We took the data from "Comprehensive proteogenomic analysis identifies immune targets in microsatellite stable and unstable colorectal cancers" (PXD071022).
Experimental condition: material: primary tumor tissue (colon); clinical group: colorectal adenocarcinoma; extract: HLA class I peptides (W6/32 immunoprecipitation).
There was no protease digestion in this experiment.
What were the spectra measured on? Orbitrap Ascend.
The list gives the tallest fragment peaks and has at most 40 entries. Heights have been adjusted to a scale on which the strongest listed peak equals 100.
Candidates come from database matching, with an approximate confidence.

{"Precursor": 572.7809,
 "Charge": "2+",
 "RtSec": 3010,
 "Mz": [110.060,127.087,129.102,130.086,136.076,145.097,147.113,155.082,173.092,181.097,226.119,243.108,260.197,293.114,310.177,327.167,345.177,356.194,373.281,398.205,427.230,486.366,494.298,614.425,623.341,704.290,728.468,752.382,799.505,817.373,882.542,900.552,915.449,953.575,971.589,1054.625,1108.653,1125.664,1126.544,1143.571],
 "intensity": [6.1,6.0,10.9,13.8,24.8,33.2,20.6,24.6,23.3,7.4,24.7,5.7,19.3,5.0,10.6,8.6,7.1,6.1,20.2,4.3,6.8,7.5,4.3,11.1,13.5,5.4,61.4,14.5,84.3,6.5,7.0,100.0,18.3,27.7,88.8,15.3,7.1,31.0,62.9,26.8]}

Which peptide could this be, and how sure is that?
QTYEEALYK (prob. 99%)

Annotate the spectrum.
129.102 y1-18, 130.086 y1-17, 136.076 imm. Y, 147.113 y1, 310.177 y2, 494.298 y4, 623.341 y5, 704.290 b6-18, 752.382 y6, 817.373 b7-18, 915.449 y7

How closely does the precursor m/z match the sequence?
With a calculated m/z of 572.7797, the error comes to +2.1 ppm.

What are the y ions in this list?
y1, y2, y4, y5, y6 and y7.